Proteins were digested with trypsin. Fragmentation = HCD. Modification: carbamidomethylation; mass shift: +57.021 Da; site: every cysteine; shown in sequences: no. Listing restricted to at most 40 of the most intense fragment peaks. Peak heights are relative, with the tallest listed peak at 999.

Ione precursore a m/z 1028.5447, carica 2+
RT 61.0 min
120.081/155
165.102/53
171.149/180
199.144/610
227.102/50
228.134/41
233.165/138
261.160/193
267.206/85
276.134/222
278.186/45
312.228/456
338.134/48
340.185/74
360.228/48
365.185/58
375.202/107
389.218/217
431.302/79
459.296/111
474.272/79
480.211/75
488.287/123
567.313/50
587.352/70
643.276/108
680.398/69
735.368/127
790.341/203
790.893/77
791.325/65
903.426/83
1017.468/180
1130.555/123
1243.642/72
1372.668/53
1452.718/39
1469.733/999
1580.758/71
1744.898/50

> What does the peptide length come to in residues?
Its length is 17 residues.

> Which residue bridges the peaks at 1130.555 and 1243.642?
The two peaks differ by 113.087; this matches leucine or isoleucine (L/I), residue mass 113.084.

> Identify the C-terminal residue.
Lysine, K.

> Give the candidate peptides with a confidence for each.
VVIFQPELLNIFYDSMK (very high, 99%)

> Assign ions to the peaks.
120.081 (immonium F), 171.149 (a2), 199.144 (b2), 227.102 (int. PE), 228.134 (int. LN), 233.165 (int. IF-CO), 261.160 (int. IF), 276.134 (int. FQ), 312.228 (b3), 340.185 (int. PEL), 360.228 (int. VIF), 365.185 (y3), 375.202 (int. NIF), 389.218 (int. IFQ), 431.302 (a4), 459.296 (b4), 480.211 (y4), 488.287 (int. VIFQ), 567.313 (int. PELLN), 587.352 (b5), 643.276 (y5), 680.398 (int. PELLNI), 735.368 (y12^2), 790.341 (y6), 790.893 (y13-NH3^2), 903.426 (y7), 1017.468 (y8), 1130.555 (y9), 1243.642 (y10), 1372.668 (y11), 1452.718 (y12-NH3), 1469.733 (y12), 1580.758 (y13-NH3)